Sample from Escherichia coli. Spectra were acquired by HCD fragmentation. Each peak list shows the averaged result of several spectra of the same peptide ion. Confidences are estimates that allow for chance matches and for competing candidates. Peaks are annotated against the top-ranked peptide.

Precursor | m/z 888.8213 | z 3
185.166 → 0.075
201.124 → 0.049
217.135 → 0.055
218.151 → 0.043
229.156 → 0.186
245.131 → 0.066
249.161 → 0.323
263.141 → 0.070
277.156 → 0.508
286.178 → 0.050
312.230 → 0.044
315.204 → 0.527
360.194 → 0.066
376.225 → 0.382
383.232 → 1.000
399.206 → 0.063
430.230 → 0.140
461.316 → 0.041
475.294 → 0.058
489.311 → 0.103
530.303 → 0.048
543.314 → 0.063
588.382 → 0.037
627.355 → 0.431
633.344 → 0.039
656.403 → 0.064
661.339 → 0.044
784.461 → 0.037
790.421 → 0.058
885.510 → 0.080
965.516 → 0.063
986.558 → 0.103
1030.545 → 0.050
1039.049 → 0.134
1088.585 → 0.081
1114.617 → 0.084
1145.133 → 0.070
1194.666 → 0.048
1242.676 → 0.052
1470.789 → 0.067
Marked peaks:
| m/z | ion |
|---|---|
| 201.12 | y2-NH3 |
| 218.15 | y2 |
| 249.16 | a2 |
| 263.14 | int(YV) |
| 277.16 | b2 |
| 312.23 | int(VLV) |
| 315.20 | y3 |
| 376.23 | b3 |
| 430.23 | y4 |
| 461.32 | a4 |
| 475.29 | int(YVLV) |
| 489.31 | b4 |
| 543.31 | y5 |
| 588.38 | b5 |
| 656.40 | y6 |
| 784.46 | y7 |
| 885.51 | y8 |
| 965.52 | y17^2+ |
| 986.56 | y9 |
| 1030.55 | y18-NH3^2+ |
| 1039.05 | y18^2+ |
| 1088.59 | y19^2+ |
| 1114.62 | y10 |
| 1145.13 | y20^2+ |
| 1242.68 | y11 |
| 1470.79 | y13 |
Match: LYVLVFTTEKDLQQTTQLLDPAK
Confidence: very strong
PTMs: none | Molecular formula: C122H198N28O38 | Calculated monoisotopic mass: 2663.4422 Da | Share of listed intensity explained: 60% | Bond coverage: 16 of 22 | From protein: Maltose operon periplasmic protein (malM, P03841) | Position in protein: 157-179 | Residues the ladder does not order: L1-Y2, T7-K10, D11-L12, A22-K23